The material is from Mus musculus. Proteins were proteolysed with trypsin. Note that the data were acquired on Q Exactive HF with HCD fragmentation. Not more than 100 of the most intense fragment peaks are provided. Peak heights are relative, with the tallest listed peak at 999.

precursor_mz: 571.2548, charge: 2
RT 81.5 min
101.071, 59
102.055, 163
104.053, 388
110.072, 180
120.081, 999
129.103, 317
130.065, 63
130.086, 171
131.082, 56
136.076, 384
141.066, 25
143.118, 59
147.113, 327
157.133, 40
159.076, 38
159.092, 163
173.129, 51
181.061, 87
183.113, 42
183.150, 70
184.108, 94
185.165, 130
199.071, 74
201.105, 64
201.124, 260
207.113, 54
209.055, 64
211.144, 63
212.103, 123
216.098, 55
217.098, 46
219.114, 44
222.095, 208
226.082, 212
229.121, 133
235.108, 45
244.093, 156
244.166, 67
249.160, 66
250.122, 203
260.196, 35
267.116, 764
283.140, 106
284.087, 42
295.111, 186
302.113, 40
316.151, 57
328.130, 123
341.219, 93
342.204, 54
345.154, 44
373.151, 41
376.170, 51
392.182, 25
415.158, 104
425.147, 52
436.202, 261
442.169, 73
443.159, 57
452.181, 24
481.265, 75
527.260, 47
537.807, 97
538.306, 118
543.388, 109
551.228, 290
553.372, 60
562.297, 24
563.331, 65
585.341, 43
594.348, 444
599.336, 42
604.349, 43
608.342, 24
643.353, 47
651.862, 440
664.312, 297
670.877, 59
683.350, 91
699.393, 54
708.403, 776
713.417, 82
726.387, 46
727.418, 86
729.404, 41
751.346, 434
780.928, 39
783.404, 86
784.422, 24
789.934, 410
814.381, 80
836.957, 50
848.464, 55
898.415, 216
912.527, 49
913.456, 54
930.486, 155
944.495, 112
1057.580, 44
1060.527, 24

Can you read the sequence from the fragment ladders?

In neutral form, the 2+ precursor at m/z 571.2548 has a mass of 1140.495 Da.

y ladder as read from the C-terminus, with water plus a proton (19.018) as the base:
y1 147.113: +128.095 = K
y2 250.122: +103.009 = C
y3 436.202: +186.080 = W
y4 551.228: +115.026 = D
y5 664.312: +113.084 = L/I
y6 751.346: +87.034 = S
y7 898.415: +147.069 = F
Interval from the last y ion to the full peptide (MH+): 243.09 = tentatively D + Q, or E + N, or G + W, order unknown

So far the sequence reads (243.09 Da)FSLDWCK, with masses in place of the unread parts. L = Leu or Ile.

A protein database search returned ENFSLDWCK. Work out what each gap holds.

243.09 Da is EN, whose residues add up to 243.086.
Calculated mass 1140.491 Da; observed 1140.495 Da.

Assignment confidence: 99%
Matched peaks:
ion	m/z
y(1)	147.113
y(2)	250.122
y(3)	436.202
y(4)	551.228
y(5)	664.312
y(6)	751.346
y(7)	898.415
b(2)	244.093
y(1)-18	129.103
y(1)-17	130.086
y(4)-18^2+	267.116
b(2)-18	226.082
b(3)-18	373.151
a(1)	102.055
a(2)	216.098
int(SLD)	316.151
imm F	120.081
imm W	159.092